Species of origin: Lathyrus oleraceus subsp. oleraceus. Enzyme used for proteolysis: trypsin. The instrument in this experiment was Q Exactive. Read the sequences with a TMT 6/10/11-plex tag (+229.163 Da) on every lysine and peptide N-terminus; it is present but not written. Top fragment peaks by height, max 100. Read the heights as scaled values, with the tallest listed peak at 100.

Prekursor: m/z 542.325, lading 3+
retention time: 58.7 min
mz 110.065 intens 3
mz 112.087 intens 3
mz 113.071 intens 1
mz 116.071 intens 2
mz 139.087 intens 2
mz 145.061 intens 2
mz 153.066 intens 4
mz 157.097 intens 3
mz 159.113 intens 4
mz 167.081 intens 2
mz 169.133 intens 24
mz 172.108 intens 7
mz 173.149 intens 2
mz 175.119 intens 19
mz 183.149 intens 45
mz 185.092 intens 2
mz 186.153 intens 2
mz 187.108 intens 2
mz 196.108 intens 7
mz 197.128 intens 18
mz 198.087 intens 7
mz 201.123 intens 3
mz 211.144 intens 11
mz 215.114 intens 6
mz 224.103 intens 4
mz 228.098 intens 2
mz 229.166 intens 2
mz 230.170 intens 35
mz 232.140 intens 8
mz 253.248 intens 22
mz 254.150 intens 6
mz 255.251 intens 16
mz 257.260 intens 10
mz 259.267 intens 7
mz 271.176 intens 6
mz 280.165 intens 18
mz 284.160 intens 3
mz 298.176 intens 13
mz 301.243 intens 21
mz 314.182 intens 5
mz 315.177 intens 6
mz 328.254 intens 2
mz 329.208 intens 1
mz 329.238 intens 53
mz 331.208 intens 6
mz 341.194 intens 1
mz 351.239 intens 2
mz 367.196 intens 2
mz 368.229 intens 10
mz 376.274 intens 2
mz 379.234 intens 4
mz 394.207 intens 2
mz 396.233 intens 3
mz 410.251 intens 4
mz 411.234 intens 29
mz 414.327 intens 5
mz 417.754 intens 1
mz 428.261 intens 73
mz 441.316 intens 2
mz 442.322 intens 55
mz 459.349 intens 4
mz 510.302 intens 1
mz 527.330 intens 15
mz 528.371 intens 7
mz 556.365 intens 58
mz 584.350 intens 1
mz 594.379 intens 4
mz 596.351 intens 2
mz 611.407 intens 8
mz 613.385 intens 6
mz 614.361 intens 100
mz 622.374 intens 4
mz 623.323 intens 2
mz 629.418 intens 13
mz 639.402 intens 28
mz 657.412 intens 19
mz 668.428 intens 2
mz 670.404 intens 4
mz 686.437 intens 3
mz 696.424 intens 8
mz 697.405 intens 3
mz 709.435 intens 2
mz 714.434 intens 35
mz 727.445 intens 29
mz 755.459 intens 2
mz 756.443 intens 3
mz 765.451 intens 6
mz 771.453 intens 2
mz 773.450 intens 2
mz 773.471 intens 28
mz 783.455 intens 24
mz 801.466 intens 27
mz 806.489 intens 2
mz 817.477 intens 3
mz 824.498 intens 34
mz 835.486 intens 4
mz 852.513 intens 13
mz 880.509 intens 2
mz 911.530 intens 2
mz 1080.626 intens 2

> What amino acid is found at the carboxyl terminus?
Arginine (R)

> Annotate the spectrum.
imm R-17 112.087, internal GS 145.061, internal VG 157.097, internal SV-28 159.113, internal SP-18 167.081, internal VP-28 169.133, y1 175.119, internal PI-28 183.149, internal SP 185.092, internal SV 187.108, internal VP 197.128, internal IS 201.123, internal PI 211.144, y2-17 215.114, tag ion 230.170, y2 232.140, internal PVG 254.150, internal SPI-18 280.165, internal SVP 284.160, internal SPI 298.176, a1 301.243, y3-17 314.182, b1 329.238, y3 331.208, y4-18 410.251, y4-17 411.234, a2 414.327, y4 428.261, b2 442.322, y5-17 510.302, y5 527.330, a3 528.371, b3 556.365, y6-18 596.351, y6 614.361, a4 629.418, b4-18 639.402, b4 657.412, a5 686.437, b5-18 696.424, b5-17 697.405, y7-18 709.435, b5 714.434, y7 727.445, a6 773.471, b6-18 783.455, b6 801.466, y8-18 806.489, y8 824.498, b7-18 880.509, y9 911.530, b9-18 1080.626

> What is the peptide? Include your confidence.
- VLNTGSPISVPVGR	0.99

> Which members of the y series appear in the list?
y1, y2, y3, y4, y5, y6, y7, y8 and y9.

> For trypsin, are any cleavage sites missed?
None present.

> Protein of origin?
ATP synthase subunit beta (KIW84_065960, A0A9D4WEE2, Pisum sativum), residues 164 to 177 (not unique: other genes encoding it, 1).

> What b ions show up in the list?
b1, b2, b3, b4, b5 and b6.